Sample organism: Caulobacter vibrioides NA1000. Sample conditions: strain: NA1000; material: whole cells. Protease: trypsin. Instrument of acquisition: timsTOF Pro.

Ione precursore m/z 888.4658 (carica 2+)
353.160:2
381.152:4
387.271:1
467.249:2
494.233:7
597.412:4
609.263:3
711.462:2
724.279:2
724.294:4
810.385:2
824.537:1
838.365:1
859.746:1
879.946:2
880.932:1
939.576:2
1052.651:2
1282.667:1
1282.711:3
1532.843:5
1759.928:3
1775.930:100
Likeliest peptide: GGEHLDDLDLNPLLVR
Certainty: almost certain
Mods: none | Formula: C77H126N22O26 | Theoretical neutral mass: 1774.9214 Da | Error: -2.4 ppm | Share of listed intensity explained: 92% | Cleavages seen: 10 of 15 | From protein: Glutamate synthase [NADPH] large chain (gltB, A0A0H3CDU5) | Protein positions: 1203-1218 | Organism: Caulobacter vibrioides | Precursor neutral mass: 1774.917 Da
Assigned peaks: a4 = 353.160; b4 = 381.152; y3 = 387.271; b5 = 494.233; y5 = 597.412; b6 = 609.263; y6 = 711.462; b7 = 724.294; y7 = 824.537; p-17^2 = 879.946; y8 = 939.576; y9 = 1052.651; y11 = 1282.711; y13 = 1532.843; p = 1775.930